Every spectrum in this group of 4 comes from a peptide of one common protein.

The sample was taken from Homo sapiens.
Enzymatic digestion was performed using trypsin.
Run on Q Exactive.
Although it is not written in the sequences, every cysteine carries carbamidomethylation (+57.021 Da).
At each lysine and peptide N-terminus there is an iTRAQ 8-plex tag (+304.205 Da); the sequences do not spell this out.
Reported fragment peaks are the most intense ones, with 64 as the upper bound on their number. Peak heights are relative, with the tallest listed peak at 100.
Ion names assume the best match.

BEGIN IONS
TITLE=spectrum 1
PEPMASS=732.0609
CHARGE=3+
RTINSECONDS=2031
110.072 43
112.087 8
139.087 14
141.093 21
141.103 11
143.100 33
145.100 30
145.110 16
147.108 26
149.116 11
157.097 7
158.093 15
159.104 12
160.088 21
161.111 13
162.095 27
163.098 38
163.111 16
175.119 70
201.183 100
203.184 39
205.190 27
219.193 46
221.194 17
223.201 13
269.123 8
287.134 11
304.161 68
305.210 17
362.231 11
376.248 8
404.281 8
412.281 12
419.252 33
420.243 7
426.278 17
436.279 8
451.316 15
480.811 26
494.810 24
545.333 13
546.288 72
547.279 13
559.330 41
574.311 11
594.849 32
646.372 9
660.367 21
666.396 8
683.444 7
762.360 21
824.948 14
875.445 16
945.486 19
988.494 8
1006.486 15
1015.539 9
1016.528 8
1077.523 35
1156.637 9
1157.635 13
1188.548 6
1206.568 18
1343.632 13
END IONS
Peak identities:
175.119  y1
304.161  y2
546.288  y4
762.360  y6
875.445  y7
1006.486  y8
1077.523  y9
1206.568  y10
1343.632  y11
419.252  b1
426.278  b2++
494.810  b3++
559.330  b4++
594.849  b5++
660.367  b6++
824.948  b9++
158.093  y1-NH3
287.134  y2-NH3
1188.548  y10-H2O
110.072  Imm-H
112.087  Imm-R-NH3
305.210  whole tag
Shortlist:
#1 NKHEAMITDLEER - 0.99

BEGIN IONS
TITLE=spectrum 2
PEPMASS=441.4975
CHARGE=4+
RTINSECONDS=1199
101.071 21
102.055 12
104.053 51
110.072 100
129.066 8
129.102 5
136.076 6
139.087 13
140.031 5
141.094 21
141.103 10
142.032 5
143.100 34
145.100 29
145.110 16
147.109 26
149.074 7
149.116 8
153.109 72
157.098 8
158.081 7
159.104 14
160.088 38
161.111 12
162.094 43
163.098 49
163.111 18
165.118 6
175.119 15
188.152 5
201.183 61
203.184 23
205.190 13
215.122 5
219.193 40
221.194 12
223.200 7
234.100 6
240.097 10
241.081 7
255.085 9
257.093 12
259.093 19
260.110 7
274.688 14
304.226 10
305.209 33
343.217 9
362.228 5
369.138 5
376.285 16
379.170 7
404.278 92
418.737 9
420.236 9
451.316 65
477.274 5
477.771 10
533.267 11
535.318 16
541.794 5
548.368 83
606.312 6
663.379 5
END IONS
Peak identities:
451.316  y1
548.368  y2
274.688  y2++
343.217  y3++
404.278  b1
535.318  b2
663.379  b3
477.274  y6-H2O++
477.771  y6-NH3++
541.794  y7-H2O++
606.312  y8-NH3++
376.285  a1
101.071  Imm-Q
102.055  Imm-E
104.053  Imm-M
110.072  Imm-H
305.209  whole tag
Shortlist:
#1 VMQEQGTHPK - 0.99

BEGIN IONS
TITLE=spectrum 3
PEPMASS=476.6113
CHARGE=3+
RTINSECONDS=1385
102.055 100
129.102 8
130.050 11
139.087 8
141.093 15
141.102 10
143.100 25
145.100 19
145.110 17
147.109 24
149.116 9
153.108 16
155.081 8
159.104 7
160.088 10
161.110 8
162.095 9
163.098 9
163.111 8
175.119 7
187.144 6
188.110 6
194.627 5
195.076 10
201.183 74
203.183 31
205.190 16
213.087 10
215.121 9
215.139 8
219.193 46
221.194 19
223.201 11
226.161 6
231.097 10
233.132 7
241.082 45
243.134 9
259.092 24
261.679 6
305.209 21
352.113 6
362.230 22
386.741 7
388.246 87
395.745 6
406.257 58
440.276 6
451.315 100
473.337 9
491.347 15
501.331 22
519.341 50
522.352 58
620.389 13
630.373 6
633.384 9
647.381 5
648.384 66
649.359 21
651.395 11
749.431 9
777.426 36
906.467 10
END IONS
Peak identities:
451.315  y1
226.161  y1++
522.352  y2
261.679  y2++
651.395  y3
406.257  b1
519.341  b2
648.384  b3
777.426  b4
906.467  b5
633.384  y3-H2O
501.331  b2-H2O
630.373  b3-H2O
491.347  a2
620.389  a3
749.431  a4
102.055  Imm-E
305.209  whole tag
Shortlist:
#1 TLEEEAK - 0.98

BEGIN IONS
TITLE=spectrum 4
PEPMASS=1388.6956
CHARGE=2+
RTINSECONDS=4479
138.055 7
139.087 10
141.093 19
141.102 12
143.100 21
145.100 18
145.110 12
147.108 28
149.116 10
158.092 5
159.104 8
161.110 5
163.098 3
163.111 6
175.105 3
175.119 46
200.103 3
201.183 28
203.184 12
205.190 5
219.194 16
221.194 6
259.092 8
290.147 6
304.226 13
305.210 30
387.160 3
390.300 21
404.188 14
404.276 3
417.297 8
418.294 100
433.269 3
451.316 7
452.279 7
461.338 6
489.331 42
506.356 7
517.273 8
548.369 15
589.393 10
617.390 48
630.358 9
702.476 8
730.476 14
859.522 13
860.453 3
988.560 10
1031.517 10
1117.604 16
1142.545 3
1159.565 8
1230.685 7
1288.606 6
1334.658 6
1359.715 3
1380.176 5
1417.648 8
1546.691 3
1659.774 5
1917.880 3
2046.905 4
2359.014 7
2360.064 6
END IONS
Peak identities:
175.119  y1
290.147  y2
404.188  y3
517.273  y4
630.358  y5
860.453  y7
1031.517  y9
1159.565  y10
1288.606  y11
1417.648  y12
1546.691  y13
1659.774  y14
1917.880  y16
2046.905  y17
418.294  b1
489.331  b2
617.390  b3
730.476  b4
859.522  b5
988.560  b6
1117.604  b7
1230.685  b8
1359.715  b9
158.092  y1-NH3
387.160  y3-NH3
1142.545  y10-NH3
390.300  a1
461.338  a2
589.393  a3
702.476  a4
1380.176  precursor-NH3++
200.103  internal-AQ
259.092  internal-EE
305.210  whole tag
Shortlist:
#1 IAQLEEELEEEQGNTELINDR - 0.99

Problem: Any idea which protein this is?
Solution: Myosin-9 (MYH9, P35579).